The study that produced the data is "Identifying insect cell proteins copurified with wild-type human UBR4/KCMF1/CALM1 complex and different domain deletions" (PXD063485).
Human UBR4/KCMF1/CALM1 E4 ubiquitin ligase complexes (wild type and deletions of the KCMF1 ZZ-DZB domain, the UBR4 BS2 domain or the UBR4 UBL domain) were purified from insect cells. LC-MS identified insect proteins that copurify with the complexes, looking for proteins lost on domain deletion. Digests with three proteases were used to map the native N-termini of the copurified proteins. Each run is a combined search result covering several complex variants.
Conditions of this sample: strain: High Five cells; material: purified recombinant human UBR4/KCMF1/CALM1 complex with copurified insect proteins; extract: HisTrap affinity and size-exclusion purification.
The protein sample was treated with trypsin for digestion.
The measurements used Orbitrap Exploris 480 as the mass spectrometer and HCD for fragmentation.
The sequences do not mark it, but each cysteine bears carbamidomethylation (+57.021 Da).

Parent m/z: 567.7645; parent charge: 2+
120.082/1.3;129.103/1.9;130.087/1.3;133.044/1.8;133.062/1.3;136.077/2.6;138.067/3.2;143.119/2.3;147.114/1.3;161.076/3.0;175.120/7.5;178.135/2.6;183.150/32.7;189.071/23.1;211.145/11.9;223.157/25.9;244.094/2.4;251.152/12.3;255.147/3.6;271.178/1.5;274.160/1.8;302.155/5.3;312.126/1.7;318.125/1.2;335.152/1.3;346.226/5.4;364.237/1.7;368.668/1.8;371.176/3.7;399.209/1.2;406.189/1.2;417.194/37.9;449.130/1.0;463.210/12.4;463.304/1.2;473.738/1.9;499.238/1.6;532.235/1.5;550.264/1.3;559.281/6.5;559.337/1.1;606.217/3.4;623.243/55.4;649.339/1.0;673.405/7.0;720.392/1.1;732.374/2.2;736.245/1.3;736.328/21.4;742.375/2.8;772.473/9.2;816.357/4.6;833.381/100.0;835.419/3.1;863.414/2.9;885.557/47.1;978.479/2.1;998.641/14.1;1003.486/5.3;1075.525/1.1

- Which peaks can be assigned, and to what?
  175.120 is y1 +R | 335.152 is y2 +C | 406.189 is y3 +A | 463.210 is y4 +G | 623.243 is y5 +C | 312.126 is y5 2+ | 736.328 is y6 +I | 368.668 is y6 2+ | 833.381 is y7 +P | 417.194 is y7 2+ | 473.738 is y8 2+ +I | 1003.486 is y9 +G | 189.071 is b2 +MG | 302.155 is b3 +I | 399.209 is b4 +P | 318.125 is y2-NH3 | 606.217 is y5-NH3 | 816.357 is y7-NH3 | 161.076 is a2 | 274.160 is a3 | 183.150 is int IP-CO | 211.145 is int IP | 371.176 is int PIC | 449.130 is int CGAC | 499.238 is int PICGA | 133.044 is Imm-C(cam)

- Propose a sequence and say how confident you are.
  MGIPICGACR 0.99

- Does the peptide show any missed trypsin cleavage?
  No site was missed.